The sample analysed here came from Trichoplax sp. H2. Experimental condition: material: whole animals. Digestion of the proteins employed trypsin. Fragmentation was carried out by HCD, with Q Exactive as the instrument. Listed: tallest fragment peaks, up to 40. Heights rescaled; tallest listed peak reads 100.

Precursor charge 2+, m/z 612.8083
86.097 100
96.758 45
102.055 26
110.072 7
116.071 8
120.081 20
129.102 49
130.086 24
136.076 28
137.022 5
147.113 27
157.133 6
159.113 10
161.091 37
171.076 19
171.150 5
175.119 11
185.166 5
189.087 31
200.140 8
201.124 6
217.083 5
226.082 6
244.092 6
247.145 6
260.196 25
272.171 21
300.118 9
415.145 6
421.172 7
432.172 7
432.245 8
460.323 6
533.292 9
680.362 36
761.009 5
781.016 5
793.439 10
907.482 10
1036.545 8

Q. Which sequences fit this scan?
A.
#1 TSENIFTGDIK, 0.99

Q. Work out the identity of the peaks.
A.
- 147.113: y1
- 260.196: y2
- 432.245: y4
- 533.292: y5
- 680.362: y6
- 793.439: y7
- 907.482: y8
- 189.087: b2
- 432.172: b4
- 129.102: y1-H2O
- 130.086: y1-NH3
- 171.076: b2-H2O
- 300.118: b3-H2O
- 415.145: b4-NH3
- 161.091: a2
- 217.083: SE internal
- 226.082: EN-H2O internal
- 244.092: EN internal
- 421.172: FTGD internal
- 86.097: imm L/I
- 102.055: imm E
- 120.081: imm F

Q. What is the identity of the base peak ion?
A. The ion imm L/I accounts for m/z 86.097: the immonium ion of leucine or isoleucine.